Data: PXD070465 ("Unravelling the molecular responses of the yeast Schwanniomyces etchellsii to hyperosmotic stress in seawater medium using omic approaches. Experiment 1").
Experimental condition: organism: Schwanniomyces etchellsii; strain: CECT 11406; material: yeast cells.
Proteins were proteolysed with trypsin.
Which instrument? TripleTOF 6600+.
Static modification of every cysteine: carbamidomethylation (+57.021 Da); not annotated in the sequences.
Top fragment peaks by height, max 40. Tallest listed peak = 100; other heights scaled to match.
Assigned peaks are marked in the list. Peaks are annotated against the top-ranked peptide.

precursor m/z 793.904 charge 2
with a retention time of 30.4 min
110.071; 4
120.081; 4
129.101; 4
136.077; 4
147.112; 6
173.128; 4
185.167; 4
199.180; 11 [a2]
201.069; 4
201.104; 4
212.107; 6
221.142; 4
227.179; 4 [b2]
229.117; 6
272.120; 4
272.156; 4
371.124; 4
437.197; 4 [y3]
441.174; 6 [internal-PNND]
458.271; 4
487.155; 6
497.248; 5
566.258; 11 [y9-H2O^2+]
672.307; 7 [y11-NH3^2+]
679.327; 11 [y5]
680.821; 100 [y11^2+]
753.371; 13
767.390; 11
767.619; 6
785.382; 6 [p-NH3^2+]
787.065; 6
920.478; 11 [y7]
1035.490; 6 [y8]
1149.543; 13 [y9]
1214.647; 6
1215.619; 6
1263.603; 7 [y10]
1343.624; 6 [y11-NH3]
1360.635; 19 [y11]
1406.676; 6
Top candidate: LLPNNDQLLEMMR
Chance of being right: 99%
Other possibilities: -
Mods: none
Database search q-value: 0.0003